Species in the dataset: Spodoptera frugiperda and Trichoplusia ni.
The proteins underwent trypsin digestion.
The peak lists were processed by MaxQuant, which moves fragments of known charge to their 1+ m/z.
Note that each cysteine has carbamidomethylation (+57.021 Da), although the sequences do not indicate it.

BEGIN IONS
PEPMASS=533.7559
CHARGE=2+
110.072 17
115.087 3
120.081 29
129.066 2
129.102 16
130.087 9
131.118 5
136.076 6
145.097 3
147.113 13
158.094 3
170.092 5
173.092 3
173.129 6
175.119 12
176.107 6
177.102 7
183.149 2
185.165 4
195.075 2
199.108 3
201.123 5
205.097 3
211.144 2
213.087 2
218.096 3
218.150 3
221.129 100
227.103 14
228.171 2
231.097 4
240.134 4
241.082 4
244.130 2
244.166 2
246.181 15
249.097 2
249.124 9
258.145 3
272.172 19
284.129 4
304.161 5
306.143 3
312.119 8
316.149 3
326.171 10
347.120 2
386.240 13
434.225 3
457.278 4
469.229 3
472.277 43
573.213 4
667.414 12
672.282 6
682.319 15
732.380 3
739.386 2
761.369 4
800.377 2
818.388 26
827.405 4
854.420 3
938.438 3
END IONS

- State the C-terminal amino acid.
  Lysine, K.

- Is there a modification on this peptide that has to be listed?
  Modifications to report: none.

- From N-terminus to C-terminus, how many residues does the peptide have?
  10 amino acid residues.

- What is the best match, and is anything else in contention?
  TFGSSDPEVK - 0.99

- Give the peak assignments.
  imm(F) = 120.081 | y1-H2O = 129.102 | y1-NH3 = 130.087 | y1 = 147.113 | internal FG-CO = 177.102 | internal PE-CO = 199.108 | internal FG = 205.097 | internal DP = 213.087 | a2 = 221.129 | internal PE = 227.103 | y2-H2O = 228.171 | y2 = 246.181 | b2 = 249.124 | b3 = 306.143 | internal PEV = 326.171 | internal GSSD = 347.120 | y4 = 472.277 | y7 = 761.369 | y8-H2O = 800.377 | y8 = 818.388